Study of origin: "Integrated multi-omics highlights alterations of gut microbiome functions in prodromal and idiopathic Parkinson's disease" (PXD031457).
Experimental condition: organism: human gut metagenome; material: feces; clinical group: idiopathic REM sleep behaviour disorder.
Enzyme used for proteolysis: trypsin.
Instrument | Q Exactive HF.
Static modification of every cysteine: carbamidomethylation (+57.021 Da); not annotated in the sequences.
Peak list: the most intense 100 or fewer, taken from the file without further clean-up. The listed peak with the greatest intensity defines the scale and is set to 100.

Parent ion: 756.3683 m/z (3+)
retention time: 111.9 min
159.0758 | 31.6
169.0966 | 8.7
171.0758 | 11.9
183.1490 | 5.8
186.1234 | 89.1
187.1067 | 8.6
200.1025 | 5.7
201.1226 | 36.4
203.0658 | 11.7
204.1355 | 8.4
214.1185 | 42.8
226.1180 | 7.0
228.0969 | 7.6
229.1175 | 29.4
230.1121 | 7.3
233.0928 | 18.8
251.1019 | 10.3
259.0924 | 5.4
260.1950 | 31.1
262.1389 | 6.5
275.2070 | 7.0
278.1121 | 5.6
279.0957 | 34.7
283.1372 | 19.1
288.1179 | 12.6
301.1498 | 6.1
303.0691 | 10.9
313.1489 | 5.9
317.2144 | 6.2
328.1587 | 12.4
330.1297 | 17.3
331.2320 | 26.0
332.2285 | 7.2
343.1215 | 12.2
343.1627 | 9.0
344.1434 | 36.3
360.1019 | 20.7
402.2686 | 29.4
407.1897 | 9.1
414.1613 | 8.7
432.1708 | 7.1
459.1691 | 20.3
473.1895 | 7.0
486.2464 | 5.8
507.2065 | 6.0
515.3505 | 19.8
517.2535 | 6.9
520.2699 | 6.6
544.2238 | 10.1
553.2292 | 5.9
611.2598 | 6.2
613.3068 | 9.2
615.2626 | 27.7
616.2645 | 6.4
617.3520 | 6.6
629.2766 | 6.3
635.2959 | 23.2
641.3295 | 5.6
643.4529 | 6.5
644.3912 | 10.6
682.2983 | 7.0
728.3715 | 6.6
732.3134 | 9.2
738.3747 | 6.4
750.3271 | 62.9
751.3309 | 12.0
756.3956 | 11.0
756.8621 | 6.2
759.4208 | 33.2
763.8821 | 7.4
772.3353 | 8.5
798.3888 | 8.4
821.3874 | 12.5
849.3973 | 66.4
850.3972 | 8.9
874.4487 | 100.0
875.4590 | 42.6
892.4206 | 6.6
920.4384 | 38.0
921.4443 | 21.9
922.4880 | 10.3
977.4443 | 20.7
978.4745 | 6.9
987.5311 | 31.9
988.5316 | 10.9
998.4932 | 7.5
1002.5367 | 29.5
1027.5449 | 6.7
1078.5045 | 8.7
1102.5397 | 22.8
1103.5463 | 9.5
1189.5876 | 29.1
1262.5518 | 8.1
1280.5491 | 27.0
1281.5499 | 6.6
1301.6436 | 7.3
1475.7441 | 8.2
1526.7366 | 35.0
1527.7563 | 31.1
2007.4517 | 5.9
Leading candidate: KYDLDDVAGTSDIDDELAALK
How sure: high
Modifications: none | Chemical formula: C97H155N23O39 | Precursor mass error: -1.0 ppm | Matched intensity: 50% | Precursor neutral mass: 2266.083 Da | Stretches of unproven order: K1-D3, L20-K21
Fragment matches:
* 230.1121 = int(AGT)
* 260.1950 = y2+
* 330.1297 = int(DDV)
* 331.2320 = y3+
* 344.1434 = int(DLD)
* 360.1019 = int(DDE)
* 402.2686 = y4+
* 407.1897 = b3+
* 459.1691 = int(DLDD)
* 507.2065 = int(YDLD)
* 515.3505 = y5+
* 520.2699 = b4+
* 635.2959 = b5+
* 644.3912 = y6+
* 732.3134 = b6-H2O+
* 750.3271 = b6+
* 751.3309 = b6+ iso1
* 759.4208 = y7+
* 849.3973 = b7+
* 850.3972 = b7+ iso1
* 874.4487 = y8+
* 875.4590 = y8+ iso1
* 920.4384 = b8+
* 921.4443 = b8+ iso1
* 977.4443 = b9+
* 987.5311 = y9+
* 988.5316 = y9+ iso1
* 1078.5045 = b10+
* 1102.5397 = y10+
* 1103.5463 = y10+ iso1
* 1189.5876 = y11+
* 1262.5518 = b12-H2O+
* 1280.5491 = b12+
* 1281.5499 = b12+ iso1